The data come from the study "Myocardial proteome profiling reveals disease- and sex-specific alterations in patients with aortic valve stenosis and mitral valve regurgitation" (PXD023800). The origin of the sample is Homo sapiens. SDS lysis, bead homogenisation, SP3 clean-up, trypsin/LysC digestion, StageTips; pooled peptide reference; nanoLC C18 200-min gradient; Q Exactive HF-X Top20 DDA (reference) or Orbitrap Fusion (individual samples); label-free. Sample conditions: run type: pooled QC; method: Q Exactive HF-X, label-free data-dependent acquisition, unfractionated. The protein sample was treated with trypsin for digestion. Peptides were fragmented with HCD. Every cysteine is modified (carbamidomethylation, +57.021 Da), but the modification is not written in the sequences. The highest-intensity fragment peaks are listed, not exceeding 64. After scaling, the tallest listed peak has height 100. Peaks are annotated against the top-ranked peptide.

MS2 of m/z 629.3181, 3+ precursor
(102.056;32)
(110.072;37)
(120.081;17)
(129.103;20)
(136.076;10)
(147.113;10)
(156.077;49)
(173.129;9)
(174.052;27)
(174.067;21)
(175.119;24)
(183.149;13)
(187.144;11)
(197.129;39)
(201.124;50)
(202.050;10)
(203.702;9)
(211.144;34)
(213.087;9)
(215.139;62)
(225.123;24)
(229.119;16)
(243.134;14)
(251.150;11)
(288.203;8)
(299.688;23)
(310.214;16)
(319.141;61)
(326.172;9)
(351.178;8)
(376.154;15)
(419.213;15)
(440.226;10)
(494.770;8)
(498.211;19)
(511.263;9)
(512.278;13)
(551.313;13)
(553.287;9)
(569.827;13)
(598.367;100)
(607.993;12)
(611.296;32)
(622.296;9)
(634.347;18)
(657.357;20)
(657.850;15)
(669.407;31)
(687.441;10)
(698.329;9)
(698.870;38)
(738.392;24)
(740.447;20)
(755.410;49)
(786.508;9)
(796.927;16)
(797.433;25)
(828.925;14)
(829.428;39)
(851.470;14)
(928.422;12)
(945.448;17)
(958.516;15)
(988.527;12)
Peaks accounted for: 156.077 (y1 +H) | 440.226 (y4 +GNL) | 511.263 (y5 +A) | 738.392 (y7 +VQ) | 851.470 (y8 +I) | 988.527 (y9 +H) | 494.770 (y9++) | 551.313 (y10++ +I) | 657.357 (y12++ +PD) | 243.134 (b2 +EL) | 251.150 (y2-H2O) | 622.296 (y6-NH3) | 225.123 (b2-H2O) | 102.056 (a1) | 215.139 (a2) | 326.172 (internal PDI) | 110.072 (H immonium)
Assignment: ELENSPDIHIVQAGNLH
Confidence: 0.99
Formula: C81H128N24O28
Monoisotopic mass: 1884.9330 Da
Precursor mass error: -0.3 ppm
Share of listed intensity explained: 26%
Protein: Myopalladin (MYPN, Q86TC9)
Measured neutral mass: 1884.932 Da
Order not shown by the fragments: E1-L2, E3-S5, P6-D7, V11-Q12, G14-L16